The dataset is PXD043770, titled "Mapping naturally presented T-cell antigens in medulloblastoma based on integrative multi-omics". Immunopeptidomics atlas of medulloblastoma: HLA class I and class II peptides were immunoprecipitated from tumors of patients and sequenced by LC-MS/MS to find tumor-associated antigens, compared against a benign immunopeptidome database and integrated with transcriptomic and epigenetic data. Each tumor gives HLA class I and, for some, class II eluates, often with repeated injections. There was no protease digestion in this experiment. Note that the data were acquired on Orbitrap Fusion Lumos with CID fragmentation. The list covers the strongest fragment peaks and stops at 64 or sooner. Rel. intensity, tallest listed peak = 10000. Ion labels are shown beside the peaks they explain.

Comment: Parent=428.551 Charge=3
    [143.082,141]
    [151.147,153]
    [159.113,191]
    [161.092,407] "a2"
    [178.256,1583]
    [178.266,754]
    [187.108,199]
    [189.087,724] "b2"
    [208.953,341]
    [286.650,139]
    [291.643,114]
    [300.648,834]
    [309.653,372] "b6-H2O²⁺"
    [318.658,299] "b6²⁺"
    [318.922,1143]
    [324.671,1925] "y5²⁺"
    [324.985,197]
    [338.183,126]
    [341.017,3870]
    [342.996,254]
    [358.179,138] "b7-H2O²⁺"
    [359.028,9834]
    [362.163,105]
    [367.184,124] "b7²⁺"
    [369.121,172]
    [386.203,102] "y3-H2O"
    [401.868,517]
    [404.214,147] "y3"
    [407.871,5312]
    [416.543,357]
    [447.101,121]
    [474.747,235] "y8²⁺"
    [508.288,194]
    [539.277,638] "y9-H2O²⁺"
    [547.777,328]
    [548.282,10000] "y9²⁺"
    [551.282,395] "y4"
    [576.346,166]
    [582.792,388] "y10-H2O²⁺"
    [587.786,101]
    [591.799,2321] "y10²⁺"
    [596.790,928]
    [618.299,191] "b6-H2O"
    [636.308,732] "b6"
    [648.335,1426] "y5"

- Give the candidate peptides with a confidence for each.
  TSFRGSPFQEK (firm, 99%)

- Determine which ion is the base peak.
  At m/z 548.282 the ion is y9²⁺, which denotes the last 9 residues (FRGSPFQEK), charge 2+.

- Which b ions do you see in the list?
  b2, b6 and b7.

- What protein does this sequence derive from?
  Cannabinoid receptor 1 (CNR1, P21554), residues 51 to 61.

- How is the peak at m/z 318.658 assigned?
  mz=318.658; ion=b6²⁺; description=the first 6 residues (TSFRGS), charge 2+